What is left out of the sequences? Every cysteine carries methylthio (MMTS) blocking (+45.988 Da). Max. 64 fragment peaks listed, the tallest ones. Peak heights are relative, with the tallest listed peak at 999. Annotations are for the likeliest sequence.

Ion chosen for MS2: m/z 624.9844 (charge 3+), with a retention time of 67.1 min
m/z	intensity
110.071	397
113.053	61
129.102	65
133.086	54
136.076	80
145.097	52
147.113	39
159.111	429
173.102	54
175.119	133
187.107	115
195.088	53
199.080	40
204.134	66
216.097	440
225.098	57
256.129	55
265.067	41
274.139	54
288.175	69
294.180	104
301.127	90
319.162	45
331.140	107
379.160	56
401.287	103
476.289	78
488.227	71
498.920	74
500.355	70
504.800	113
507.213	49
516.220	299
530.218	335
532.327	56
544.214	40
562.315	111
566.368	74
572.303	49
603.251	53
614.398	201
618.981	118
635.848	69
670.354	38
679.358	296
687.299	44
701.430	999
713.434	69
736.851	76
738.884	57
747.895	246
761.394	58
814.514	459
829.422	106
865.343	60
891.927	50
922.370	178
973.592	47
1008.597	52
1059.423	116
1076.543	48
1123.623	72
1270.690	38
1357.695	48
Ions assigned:
* 175.119 = y1
* 401.287 = y3
* 500.355 = y4
* 614.398 = y5
* 701.430 = y6
* 814.514 = y7
* 476.289 = y8 2+
* 1008.597 = y9
* 504.800 = y9 2+
* 1123.623 = y10
* 562.315 = y10 2+
* 1270.690 = y11
* 635.848 = y11 2+
* 679.358 = y12 2+
* 747.895 = y13 2+
* 829.422 = y14 2+
* 216.097 = b2
* 379.160 = b3
* 516.220 = b4
* 603.251 = b5
* 865.343 = b7
* 922.370 = b8
* 1059.423 = b9
* 530.218 = b9 2+
* 687.299 = b12 2+
* 670.354 = y12-H2O 2+
* 738.884 = y13-H2O 2+
* 488.227 = a4
* 618.981 = p-H2O 3+
* 195.088 = internal-GH
* 225.098 = internal-HS
* 301.127 = internal-YH
* 110.071 = immonium H
* 136.076 = immonium Y
Best hit: TNYHSFN[+0.9840]GHISNVILR
Posterior probability: 99%
PTMs: deamidation on N7; Monoisotopic mass: 1871.9278 Da; Precursor mass error: +1.9 ppm; Share of listed intensity explained: 72%; Backbone bonds with an ion: 13 of 15

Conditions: The sample was sourced from Paramecium triaurelia. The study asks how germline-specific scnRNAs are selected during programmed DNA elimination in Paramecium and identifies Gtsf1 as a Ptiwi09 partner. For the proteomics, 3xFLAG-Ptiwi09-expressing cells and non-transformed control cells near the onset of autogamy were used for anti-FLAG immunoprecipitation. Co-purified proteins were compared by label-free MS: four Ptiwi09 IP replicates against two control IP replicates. Sample details: strain: 51; material: whole cells; time: about 1.5 h before onset of autogamy; extract: anti-FLAG immunoprecipitation. Cleaved with trypsin. What were the spectra measured on? LTQ Orbitrap Elite.